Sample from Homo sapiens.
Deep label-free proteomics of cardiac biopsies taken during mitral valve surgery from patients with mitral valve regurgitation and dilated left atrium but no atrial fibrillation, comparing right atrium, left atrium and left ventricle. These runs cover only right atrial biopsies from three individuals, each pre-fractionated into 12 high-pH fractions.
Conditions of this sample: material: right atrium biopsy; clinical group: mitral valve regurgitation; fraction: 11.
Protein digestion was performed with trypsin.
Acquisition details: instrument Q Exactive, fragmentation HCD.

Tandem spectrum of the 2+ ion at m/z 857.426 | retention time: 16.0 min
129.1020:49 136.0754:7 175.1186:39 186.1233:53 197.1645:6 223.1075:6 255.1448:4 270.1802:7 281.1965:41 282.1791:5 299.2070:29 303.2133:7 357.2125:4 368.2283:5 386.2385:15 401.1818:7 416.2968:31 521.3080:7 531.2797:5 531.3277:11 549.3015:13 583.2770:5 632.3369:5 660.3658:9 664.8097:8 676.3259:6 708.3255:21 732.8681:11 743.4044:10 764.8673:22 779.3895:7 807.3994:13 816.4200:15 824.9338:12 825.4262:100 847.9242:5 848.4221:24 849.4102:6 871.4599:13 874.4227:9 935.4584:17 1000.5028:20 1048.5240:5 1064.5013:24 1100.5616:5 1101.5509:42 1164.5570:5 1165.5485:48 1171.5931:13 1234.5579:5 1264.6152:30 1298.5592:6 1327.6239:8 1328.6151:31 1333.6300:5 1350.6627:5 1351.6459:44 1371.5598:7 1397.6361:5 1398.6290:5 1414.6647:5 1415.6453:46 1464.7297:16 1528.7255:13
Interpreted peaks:
* 175.1186 = y1 +R
* 303.2133 = y2 +K
* 416.2968 = y3 +L
* 531.3277 = y4 +D
* 660.3658 = y5 +E
* 807.3994 = y6 +M[Oxidation]
* 935.4584 = y7 +Q
* 1064.5013 = y8 +Q[Deamidated]
* 1165.5485 = y9 +T
* 583.2770 = y9 2+
* 1328.6151 = y10 +Y
* 664.8097 = y10 2+
* 1415.6453 = y11 +S
* 708.3255 = y11 2+
* 1528.7255 = y12 +L
* 764.8673 = y12 2+
* 186.1233 = b2 +GK
* 299.2070 = b3 +L
* 386.2385 = b4 +S
* 549.3015 = b5 +Y
* 779.3895 = b7 +TQ[Deamidated]
* 1298.5592 = b11
* 743.4044 = y6-CH4SO
* 871.4599 = y7-CH4SO
* 1000.5028 = y8-CH4SO
* 1101.5509 = y9-CH4SO
* 1264.6152 = y10-CH4SO
* 1351.6459 = y11-CH4SO
* 1397.6361 = y11-H2O
* 1398.6290 = y11-NH3
* 676.3259 = y11-CH4SO 2+
* 1464.7297 = y12-CH4SO
* 732.8681 = y12-CH4SO 2+
* 281.1965 = b3-H2O
* 282.1791 = b3-NH3
* 368.2283 = b4-H2O
* 632.3369 = b6-H2O
* 1234.5579 = b11-CH4SO
* 521.3080 = a5
* 825.4262 = prec-CH4SO 2+
* 848.4221 = prec-H2O 2+
* 357.2125 = int(DLK)
* 136.0754 = imm Y
Candidate: GKLSYTQ[Deamidated]QM[Oxidation]EDLKR
Confidence: very high
Close rivals: none found
Molecular formula: C72H120N20O26S; Monoisotopic mass: 1712.8403 Da; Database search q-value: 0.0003; Protein match: Myosin-6 (MYH6, P13533); Location: 1306-1319; Protein's organism: Homo sapiens; Measured neutral mass: 1712.837 Da; Order not fixed by the main ion series: G1-K2